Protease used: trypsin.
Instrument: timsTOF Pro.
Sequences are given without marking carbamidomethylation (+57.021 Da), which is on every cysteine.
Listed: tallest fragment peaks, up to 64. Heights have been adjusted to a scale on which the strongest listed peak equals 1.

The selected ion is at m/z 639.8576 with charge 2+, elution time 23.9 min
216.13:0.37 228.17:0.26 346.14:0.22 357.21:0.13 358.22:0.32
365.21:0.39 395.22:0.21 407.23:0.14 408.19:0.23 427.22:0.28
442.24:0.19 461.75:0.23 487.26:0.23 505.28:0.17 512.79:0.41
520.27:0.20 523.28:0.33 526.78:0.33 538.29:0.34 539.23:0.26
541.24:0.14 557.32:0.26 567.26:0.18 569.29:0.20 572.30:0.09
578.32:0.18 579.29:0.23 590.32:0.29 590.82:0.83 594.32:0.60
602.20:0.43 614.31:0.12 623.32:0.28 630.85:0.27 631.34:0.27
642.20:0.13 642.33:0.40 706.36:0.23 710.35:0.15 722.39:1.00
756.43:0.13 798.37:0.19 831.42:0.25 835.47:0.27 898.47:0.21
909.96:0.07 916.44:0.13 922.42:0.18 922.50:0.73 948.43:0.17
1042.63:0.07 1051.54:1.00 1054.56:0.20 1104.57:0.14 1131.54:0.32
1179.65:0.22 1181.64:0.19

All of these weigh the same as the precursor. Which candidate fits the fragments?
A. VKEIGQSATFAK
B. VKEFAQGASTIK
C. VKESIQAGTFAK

Option C. b and y ions matched: 9 for A, 8 for B and 15 for C.

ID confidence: high, 99%
Fragment matches:
  722.39 y7
  1051.54 y10
  922.50 y9
  594.32 y6
  365.21 y3
  523.28 y5
  590.32 y11^2
  427.22 b4-NH3
  631.34 p-NH3^2
  835.47 y8
  630.85 p-H2O^2
  557.32 b5
  228.17 b2
  461.75 y9^2
  1179.65 y11
  505.28 y5-H2O
  407.23 b8^2
  357.21 b3
  756.43 b7